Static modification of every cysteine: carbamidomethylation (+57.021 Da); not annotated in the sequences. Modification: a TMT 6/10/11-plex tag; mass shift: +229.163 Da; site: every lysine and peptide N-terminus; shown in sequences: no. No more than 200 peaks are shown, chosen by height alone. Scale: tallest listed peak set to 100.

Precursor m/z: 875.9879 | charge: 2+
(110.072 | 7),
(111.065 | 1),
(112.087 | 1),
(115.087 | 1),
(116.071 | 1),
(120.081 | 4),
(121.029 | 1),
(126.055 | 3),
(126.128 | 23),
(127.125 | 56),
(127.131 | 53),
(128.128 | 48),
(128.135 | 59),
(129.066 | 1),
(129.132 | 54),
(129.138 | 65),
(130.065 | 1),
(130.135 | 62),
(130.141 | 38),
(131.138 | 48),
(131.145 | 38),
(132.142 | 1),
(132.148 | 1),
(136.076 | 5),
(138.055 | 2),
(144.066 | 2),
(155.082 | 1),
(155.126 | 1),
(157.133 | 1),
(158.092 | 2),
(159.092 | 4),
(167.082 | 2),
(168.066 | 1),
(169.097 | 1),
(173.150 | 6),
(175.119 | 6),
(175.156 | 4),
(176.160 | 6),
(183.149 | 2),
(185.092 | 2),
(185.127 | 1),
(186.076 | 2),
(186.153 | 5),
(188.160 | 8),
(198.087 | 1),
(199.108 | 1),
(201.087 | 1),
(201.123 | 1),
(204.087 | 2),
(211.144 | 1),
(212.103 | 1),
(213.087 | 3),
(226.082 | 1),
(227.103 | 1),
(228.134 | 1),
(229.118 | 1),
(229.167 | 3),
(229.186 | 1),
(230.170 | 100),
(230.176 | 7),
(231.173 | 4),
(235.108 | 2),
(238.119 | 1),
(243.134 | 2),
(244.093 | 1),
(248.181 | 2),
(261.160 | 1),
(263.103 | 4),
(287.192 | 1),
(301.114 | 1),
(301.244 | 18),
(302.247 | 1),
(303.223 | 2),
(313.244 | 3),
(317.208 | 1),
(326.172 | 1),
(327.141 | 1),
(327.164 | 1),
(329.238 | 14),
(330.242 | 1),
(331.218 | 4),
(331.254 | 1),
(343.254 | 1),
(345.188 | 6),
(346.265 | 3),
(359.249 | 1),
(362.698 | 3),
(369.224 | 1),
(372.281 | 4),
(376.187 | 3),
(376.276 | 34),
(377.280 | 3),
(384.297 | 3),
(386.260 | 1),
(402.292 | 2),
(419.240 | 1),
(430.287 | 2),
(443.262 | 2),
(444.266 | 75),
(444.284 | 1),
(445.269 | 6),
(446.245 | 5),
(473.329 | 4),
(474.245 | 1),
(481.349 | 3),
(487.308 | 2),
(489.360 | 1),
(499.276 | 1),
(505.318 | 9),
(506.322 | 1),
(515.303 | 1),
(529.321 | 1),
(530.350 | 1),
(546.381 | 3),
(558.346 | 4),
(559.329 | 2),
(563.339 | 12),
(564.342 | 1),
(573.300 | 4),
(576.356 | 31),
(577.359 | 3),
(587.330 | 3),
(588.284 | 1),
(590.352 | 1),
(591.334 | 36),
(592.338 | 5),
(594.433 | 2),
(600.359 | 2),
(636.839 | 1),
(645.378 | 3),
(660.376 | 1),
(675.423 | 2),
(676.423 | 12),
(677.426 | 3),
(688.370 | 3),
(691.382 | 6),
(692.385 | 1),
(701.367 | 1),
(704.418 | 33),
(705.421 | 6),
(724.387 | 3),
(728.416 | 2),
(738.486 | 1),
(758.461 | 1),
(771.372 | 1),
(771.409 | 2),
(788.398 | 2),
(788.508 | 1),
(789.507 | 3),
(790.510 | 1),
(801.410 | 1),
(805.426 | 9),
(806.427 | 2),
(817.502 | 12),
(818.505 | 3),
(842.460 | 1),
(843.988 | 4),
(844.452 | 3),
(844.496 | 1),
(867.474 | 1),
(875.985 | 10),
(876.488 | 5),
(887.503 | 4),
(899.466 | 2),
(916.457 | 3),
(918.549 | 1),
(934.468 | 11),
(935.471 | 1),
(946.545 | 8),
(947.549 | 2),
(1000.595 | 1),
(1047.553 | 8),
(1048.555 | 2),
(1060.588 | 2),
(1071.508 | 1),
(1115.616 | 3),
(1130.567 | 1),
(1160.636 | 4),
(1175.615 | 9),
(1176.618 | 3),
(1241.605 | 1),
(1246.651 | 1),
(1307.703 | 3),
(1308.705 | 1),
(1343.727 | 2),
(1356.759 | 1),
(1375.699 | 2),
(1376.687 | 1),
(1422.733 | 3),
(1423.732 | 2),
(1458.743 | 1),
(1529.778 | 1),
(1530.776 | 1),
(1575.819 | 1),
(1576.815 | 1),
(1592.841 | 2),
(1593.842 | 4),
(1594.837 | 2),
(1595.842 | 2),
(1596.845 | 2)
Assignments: 376.276 y1 +K | 505.318 y2 +E | 576.356 y3 +A | 691.382 y4 +D | 805.426 y5 +N | 934.468 y6 +E | 1047.553 y7 +I | 1160.636 y8 +L | 1307.703 y9 +F | 1422.733 y10 +D | 329.238 b1 +V | 444.266 b2 +D | 591.334 b3 +F | 704.418 b4 +L | 817.502 b5 +I | 946.545 b6 +E | 1060.588 b7 +N | 1175.615 b8 +D | 1246.651 b9 +A | 1375.699 b10 +E | 359.249 y1-17 | 487.308 y2-18 | 558.346 y3-18 | 559.329 y3-17 | 788.398 y5-17 | 916.457 y6-18 | 301.244 a1 | 563.339 a3 | 676.423 a4 | 789.507 a5 | 918.549 a6 | 867.474 precursor-17^2 | 875.985 precursor^2 | 201.087 internal-AE | 226.082 internal-EN-18 | 235.108 internal-DF-28 | 243.134 internal-IE | 244.093 internal-EN | 261.160 internal-FL | 263.103 internal-DF | 301.114 internal-NDA | 376.187 internal-DFL | 120.081 F immonium | 230.170 tag ion | 126.128 reporter | 127.125 reporter | 127.131 reporter | 128.128 reporter | 128.135 reporter | 129.132 reporter | 129.138 reporter | 130.135 reporter | 130.141 reporter | 131.138 reporter | 131.145 reporter | 132.142 reporter isotope | 132.148 reporter isotope | 231.173 tag ion isotope | 302.247 a1 isotope | 330.242 b1 isotope | 377.280 y1 isotope | 445.269 b2 isotope | 506.322 y2 isotope | 564.342 a3 isotope | 577.359 y3 isotope | 592.338 b3 isotope | 677.426 a4 isotope | 692.385 y4 isotope | 705.421 b4 isotope | 790.510 a5 isotope | 806.427 y5 isotope | 818.505 b5 isotope | 876.488 precursor^2 isotope | 935.471 y6 isotope | 947.549 b6 isotope | 1048.555 y7 isotope | 1176.618 b8 isotope | 1308.705 y9 isotope | 1423.732 y10 isotope
Proposed peptides:
1) VDFLIENDAEK (0.99)
Modified residues: only the fixed ones; Molecular formula: C73[13C]8H129N15[15N]2O25; Calculated mass: 1749.9555 Da; Mass error: +3.3 ppm; Explained intensity: 81%; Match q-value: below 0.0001; Source protein: Harmonin (USH1C, Q9Y6N9); Protein positions: 13-23; Species: Homo sapiens; Neutral mass: 1749.961 Da; Residues the ladder does not order: none

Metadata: Sample species: Homo sapiens. Sample details: run type: fraction series; material: cells; fraction: 3. The digestion used trypsin. Tandem mass spectra were obtained on Q Exactive HF by means of HCD fragmentation.